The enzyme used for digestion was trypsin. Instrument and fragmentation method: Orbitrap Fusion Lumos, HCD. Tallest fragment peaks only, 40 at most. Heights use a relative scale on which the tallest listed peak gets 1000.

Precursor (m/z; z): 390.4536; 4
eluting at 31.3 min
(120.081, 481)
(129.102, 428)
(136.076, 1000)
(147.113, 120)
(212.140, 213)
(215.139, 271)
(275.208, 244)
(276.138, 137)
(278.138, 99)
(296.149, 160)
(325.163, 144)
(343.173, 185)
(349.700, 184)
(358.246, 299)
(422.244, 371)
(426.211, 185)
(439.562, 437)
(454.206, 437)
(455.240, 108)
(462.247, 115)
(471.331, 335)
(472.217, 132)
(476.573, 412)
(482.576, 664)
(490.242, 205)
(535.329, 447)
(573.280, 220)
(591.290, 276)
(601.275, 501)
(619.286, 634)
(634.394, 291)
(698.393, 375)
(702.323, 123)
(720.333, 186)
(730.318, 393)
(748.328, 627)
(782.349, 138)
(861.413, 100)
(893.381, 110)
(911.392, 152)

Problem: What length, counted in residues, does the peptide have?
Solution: The peptide has 12 residues.

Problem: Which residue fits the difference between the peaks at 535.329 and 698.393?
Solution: The match is tyrosine (Y): gap 163.064, residue mass 163.063.

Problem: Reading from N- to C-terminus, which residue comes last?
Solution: K = lysine.

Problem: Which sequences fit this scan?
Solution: LEGREFEYLM(ox)KK, 0.99

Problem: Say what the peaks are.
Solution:
mz,ion
147.11,y1
275.21,y2
422.24,y3
535.33,y4
698.39,y5
349.70,y5²⁺
439.56,y10³⁺
482.58,y11³⁺
861.41,b7
129.10,y1-H2O
358.25,y3-CH4SO
471.33,y4-CH4SO
634.39,y5-CH4SO
215.14,a2
325.16,int EGR-H2O
343.17,int EGR
472.22,int EGRE
490.24,int GREF
120.08,Imm-F
136.08,Imm-Y